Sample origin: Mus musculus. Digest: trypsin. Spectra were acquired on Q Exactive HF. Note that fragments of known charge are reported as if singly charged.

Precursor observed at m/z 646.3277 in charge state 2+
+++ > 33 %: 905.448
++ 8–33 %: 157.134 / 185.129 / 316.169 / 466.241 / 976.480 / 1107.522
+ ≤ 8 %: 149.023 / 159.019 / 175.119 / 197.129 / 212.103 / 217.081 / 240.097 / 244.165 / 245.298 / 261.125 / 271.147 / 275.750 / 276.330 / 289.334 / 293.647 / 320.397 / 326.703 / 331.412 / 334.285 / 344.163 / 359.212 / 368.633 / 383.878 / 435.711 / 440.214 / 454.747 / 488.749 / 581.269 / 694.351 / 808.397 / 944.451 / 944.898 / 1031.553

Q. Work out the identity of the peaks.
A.
175.119: y1+
466.241: y4+
581.269: y5+
694.351: y6+
808.397: y7+
905.448: y8+
976.480: y9+
488.749: y9++
1107.522: y10+
185.129: b2+
316.169: b3+
157.134: a2+
212.103: int(PN)
440.214: int(PNLD)

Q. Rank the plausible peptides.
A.
1. ALMAPNLDSFGR 0.99

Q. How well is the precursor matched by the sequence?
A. Compared with the calculated m/z (646.3268), the error amounts to +1.4 ppm.